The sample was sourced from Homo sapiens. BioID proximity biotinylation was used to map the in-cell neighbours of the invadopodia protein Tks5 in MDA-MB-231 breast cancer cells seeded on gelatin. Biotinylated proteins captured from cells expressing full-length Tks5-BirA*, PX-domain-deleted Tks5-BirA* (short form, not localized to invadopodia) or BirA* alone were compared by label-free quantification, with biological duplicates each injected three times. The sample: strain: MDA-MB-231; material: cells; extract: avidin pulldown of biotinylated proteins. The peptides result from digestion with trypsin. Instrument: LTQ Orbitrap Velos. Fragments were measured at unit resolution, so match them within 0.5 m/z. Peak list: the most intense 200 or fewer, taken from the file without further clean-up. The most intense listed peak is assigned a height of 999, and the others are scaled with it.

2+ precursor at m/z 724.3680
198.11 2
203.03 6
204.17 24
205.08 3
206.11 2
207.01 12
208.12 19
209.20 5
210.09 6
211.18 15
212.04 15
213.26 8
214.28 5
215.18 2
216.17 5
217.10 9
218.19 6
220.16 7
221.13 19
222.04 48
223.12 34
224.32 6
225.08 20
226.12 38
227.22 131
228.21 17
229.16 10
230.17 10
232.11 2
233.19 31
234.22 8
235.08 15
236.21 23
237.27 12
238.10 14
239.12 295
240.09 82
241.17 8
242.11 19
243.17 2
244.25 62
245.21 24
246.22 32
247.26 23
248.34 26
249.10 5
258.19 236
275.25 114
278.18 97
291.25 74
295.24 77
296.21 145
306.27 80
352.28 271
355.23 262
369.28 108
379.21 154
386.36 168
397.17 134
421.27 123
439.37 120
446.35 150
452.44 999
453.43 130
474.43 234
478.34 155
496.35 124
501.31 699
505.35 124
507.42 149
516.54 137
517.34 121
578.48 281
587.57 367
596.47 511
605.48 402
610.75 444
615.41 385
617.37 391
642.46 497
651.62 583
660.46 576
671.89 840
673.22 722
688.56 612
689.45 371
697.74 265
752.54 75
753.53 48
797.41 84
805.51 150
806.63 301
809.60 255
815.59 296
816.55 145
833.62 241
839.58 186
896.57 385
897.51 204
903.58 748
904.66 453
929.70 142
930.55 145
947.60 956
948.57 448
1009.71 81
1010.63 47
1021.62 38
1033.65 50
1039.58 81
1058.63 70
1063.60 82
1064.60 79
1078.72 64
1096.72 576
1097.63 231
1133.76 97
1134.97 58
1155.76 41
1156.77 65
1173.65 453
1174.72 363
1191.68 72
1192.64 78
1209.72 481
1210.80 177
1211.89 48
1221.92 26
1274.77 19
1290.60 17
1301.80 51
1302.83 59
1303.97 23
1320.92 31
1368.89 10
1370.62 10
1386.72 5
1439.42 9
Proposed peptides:
* THLSLSH(cam)NPEQK | 0.75
Neutral mass: 1446.721 Da
Fragment matches:
275.25: y2
501.31: y4
615.41: y5
809.60: y6
896.57: y7
1009.71: y8
505.35: y8++
1096.72: y9
1209.72: y10
605.48: y10++
239.12: b2
352.28: b3
439.37: b4
833.62: b7
947.60: b8
474.43: b8++
1173.65: b10
587.57: b10++
1301.80: b11
651.62: b11++
258.19: y2-NH3
386.36: y3-H2O
496.35: y8-H2O++
1078.72: y9-H2O
1191.68: y10-H2O
1192.64: y10-NH3
421.27: b4-H2O
815.59: b7-H2O
930.55: b8-NH3
1155.76: b10-H2O
1156.77: b10-NH3
805.51: a7
816.55: b7-H2O iso1
897.51: y7 iso1
948.57: b8 iso1
1010.63: y8 iso1
1097.63: y9 iso1
1174.72: b10 iso1
1210.80: y10 iso1